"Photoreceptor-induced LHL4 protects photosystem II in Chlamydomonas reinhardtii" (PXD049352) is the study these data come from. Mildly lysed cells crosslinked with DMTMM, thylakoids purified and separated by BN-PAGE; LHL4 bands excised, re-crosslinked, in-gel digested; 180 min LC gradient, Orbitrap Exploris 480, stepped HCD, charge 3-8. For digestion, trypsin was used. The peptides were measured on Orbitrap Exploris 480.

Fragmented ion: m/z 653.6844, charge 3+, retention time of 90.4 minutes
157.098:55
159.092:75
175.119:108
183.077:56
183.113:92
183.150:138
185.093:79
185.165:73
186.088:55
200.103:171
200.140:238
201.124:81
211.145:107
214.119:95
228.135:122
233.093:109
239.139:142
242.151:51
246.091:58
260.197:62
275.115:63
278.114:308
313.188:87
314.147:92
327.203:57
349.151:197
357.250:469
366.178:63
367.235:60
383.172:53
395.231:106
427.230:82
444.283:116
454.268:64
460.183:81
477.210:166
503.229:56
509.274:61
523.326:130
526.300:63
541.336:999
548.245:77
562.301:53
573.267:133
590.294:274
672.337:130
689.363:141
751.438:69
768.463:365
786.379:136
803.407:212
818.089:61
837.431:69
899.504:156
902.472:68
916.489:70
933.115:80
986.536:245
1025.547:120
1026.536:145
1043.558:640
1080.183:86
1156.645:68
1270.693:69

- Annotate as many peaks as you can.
  internal PS-CO 157.098
internal LP-CO 183.150
internal PS 185.093
internal NA 186.088
internal AQ 200.103
internal NI-CO 200.140
internal LP 211.145
internal VN 214.119
internal NI 228.135
internal QL 242.151
internal MN 246.091
y2+ 260.197
b2+ 278.114
internal AQL 313.188
internal NAQ 314.147
internal LVN 327.203
b3+ 349.151
y3+ 357.250
internal LPSP 395.231
internal NAQL 427.230
y4+ 444.283
b4-NH3+ 460.183
b4+ 477.210
y5-H2O+ 523.326
y5+ 541.336
a5+ 562.301
b5-NH3+ 573.267
b5+ 590.294
b6-NH3+ 672.337
b6+ 689.363
y7-NH3+ 751.438
y7+ 768.463
b7-NH3+ 786.379
b7+ 803.407
y8+ 899.504
b8+ 916.489
y9+ 986.536
y10-H2O+ 1025.547
y10-NH3+ 1026.536
y10+ 1043.558
y11+ 1156.645
y12+ 1270.693

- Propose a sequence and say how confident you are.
  YNAQLVNIGSMNLPSPIK - very high, 99%